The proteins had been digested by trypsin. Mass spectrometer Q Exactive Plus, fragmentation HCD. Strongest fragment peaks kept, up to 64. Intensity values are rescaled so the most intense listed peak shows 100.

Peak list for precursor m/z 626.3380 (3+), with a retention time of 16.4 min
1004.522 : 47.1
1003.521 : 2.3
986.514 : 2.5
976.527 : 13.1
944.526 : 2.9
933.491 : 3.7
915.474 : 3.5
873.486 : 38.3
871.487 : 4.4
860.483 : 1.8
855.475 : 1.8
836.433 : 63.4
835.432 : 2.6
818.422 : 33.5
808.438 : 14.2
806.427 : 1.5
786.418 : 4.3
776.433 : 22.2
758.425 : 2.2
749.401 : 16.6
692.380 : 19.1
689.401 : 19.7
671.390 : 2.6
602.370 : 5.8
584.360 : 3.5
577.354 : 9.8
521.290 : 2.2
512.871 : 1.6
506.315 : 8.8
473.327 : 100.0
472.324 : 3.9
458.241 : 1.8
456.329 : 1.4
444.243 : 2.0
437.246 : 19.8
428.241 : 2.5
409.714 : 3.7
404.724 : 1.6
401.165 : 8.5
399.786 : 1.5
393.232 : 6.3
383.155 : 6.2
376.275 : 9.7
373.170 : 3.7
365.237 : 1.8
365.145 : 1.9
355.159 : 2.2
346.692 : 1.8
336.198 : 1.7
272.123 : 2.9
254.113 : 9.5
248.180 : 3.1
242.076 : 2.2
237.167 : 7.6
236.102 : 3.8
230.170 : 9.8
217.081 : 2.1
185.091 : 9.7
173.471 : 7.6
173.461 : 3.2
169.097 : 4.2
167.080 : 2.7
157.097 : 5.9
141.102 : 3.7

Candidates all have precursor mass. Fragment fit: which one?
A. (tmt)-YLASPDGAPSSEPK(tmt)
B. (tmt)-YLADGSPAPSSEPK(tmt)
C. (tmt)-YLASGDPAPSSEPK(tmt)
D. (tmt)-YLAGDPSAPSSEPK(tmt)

Which one? B, (tmt)-YLADGSPAPSSEPK(tmt).

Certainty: high, 99%
Annotation: PA-CO internal at 141.102; SP-CO internal at 157.097; SP-H2O internal at 167.080; PA internal at 169.097; SP internal at 185.091; SE internal at 217.081; intact tag at 230.170; y2^2 at 237.167; PSS-H2O internal at 254.113; PSS internal at 272.123; y4-H2O^2 at 336.198; a1 at 365.237; y1 at 376.275; b1 at 393.232; PSSE internal at 401.165; y6-H2O^2 at 428.241; y6^2 at 437.246; y2 at 473.327; b2 at 506.315; y8^2 at 521.290; b3 at 577.354; y3-H2O at 584.360; y3 at 602.370; y4-H2O at 671.390; y4 at 689.401; b4 at 692.380; b5 at 749.401; y5-H2O at 758.425; y5 at 776.433; a6 at 808.438; b6-H2O at 818.422; b6 at 836.433; y6-H2O at 855.475; y6 at 873.486; b7-H2O at 915.474; b7 at 933.491; y7 at 944.526; a8 at 976.527; b8-H2O at 986.514; b8 at 1004.522